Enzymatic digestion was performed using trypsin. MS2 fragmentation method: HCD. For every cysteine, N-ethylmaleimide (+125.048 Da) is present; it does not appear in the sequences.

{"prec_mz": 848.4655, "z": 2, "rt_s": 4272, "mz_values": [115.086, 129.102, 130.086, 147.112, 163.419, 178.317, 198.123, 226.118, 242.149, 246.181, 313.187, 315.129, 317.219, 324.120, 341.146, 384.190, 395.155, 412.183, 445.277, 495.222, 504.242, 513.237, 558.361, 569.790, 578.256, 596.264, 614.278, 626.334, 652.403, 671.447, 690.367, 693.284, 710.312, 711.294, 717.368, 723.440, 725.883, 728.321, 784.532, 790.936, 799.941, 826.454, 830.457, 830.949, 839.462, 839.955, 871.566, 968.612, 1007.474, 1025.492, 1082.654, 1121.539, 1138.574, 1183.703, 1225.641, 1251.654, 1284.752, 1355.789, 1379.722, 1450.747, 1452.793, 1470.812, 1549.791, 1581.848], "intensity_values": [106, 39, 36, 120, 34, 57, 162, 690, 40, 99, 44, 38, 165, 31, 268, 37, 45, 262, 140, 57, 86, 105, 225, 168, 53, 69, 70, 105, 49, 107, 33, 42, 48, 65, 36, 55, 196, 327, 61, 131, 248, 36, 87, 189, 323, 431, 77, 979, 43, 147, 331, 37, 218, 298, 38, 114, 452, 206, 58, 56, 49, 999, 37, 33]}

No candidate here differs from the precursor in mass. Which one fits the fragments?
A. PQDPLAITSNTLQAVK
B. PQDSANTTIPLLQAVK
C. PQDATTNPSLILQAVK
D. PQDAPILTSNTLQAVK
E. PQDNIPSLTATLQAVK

C: PQDATTNPSLILQAVK. Matched b and y ions stand at 14 for A, 16 for B, 25 for C, 16 for D and 14 for E.

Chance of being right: 99%
Annotation: y1-H2O = 129.102 | y1-NH3 = 130.086 | y1 = 147.112 | a2 = 198.123 | b2 = 226.118 | int(LQ) = 242.149 | y2 = 246.181 | int(LQA) = 313.187 | int(QDA) = 315.129 | y3 = 317.219 | b3-NH3 = 324.120 | b3 = 341.146 | a4 = 384.190 | b4-NH3 = 395.155 | b4 = 412.183 | y4 = 445.277 | b5-H2O = 495.222 | y5 = 558.361 | b6-H2O = 596.264 | b6 = 614.278 | int(PSLILQ) = 652.403 | y6 = 671.447 | b7-H2O = 710.312 | b7-NH3 = 711.294 | b7 = 728.321 | y7 = 784.532 | y15-H2O^2 = 790.936 | y15^2 = 799.941 | precursor-H2O^2 = 839.462 | precursor-NH3^2 = 839.955 | y8 = 871.566 | y9 = 968.612 | b10-H2O = 1007.474 | b10 = 1025.492 | y10 = 1082.654 | b11-NH3 = 1121.539 | b11 = 1138.574 | y11 = 1183.703 | b12 = 1251.654 | y12 = 1284.752 | y13 = 1355.789 | b13 = 1379.722 | b14 = 1450.747 | y14-H2O = 1452.793 | y14 = 1470.812 | y15-NH3 = 1581.848